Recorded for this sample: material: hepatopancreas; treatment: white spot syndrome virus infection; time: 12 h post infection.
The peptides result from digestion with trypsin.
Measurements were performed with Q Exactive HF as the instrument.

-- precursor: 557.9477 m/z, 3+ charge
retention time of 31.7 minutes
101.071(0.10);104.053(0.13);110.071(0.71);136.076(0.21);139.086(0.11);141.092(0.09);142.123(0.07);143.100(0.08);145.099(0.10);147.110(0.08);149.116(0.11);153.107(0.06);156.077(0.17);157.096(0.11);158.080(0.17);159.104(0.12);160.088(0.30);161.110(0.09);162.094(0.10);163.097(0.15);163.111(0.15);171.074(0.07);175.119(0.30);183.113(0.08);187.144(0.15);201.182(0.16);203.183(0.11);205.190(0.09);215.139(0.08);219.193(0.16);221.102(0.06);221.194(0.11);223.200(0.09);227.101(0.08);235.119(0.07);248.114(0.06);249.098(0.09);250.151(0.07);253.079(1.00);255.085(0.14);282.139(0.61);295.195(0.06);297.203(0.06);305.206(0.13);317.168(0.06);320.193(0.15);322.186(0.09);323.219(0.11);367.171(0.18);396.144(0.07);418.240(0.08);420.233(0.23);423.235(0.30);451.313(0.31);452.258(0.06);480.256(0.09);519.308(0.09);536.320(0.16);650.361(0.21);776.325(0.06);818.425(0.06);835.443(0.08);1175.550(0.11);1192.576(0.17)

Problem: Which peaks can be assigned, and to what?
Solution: y1 175.119; y2 322.186; y3 423.235; y4 536.320; y5 650.361; y7 835.443; y10 1192.576; b2 215.139; b4 480.256; y5-17^2 317.168; y10-17 1175.550; a2 187.144; a4 452.258; internal TQH 367.171; immonium Q 101.071; immonium M 104.053; immonium H 110.071

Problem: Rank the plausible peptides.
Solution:
- ITQHPEMGQNLTFR: 0.99

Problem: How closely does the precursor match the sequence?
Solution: Error +0.8 ppm vs. calculated m/z 557.9472.